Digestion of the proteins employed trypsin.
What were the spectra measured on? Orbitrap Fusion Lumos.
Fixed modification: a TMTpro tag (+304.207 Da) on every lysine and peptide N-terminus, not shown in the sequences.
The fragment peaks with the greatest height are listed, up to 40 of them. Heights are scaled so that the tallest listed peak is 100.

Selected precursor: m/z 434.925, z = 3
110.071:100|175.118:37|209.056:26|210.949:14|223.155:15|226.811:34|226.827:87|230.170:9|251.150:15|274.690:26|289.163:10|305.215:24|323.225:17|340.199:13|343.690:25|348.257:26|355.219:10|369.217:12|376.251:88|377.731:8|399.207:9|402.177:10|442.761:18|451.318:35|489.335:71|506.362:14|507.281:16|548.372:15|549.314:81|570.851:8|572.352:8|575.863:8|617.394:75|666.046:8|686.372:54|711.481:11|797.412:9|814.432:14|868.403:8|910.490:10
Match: AIQHIFNR 99%
Modifications: only the fixed ones | Chemical formula: C53[13C]7H96N16[15N]2O14 | Share of listed intensity explained: 63% | Bonds covered: 6 of 7 | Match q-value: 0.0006
Matched peaks:
mz,ion
110.071,imm. H
376.251,b1
549.314,y4
617.394,b3
489.335,b2
686.372,y5
175.118,y1
348.257,a1
343.690,y5++
305.215,cleaved tag
251.150,int. HI
223.155,int. HI-CO
814.432,y6
369.217,b4-NH3++
289.163,y2
910.490,y7-NH3
399.207,y6-NH3++
797.412,y6-NH3
377.731,b4++